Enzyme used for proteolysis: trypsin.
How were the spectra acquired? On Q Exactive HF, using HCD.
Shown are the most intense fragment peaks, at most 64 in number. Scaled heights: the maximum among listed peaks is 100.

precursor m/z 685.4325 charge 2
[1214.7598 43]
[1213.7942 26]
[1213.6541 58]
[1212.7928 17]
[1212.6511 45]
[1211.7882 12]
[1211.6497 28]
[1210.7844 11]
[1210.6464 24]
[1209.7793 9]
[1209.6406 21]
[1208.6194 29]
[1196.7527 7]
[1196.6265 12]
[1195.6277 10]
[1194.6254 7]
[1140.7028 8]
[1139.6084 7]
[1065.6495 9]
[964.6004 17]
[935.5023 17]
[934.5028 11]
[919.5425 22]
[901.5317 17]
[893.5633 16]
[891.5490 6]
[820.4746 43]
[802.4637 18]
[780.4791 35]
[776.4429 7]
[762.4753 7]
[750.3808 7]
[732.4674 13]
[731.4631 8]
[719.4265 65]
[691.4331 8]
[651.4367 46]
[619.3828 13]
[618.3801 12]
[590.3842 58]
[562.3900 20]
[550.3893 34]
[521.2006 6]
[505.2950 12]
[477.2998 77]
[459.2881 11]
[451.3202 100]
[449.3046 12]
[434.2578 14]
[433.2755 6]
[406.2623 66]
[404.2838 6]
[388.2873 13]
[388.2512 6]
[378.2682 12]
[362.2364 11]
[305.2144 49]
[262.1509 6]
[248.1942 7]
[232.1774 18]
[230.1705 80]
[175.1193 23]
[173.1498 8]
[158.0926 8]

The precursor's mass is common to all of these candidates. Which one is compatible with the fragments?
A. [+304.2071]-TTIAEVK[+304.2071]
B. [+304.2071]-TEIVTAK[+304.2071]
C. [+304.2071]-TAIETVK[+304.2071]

Candidate C. Totals of matched b and y ions: 7 for A, 4 for B and 12 for C.

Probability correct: 99%
Identified fragments: tag ion = 305.21, a1 = 378.27, b1 = 406.26, a2 = 449.30, y1 = 451.32, b2-H2O = 459.29, b2 = 477.30, y2 = 550.39, a3 = 562.39, b3 = 590.38, y3 = 651.44, a4 = 691.43, b4 = 719.43, y4-H2O = 762.48, y4 = 780.48, b5-H2O = 802.46, b5 = 820.47, a6 = 891.55, y5 = 893.56, b6-H2O = 901.53, b6 = 919.54, y6 = 964.60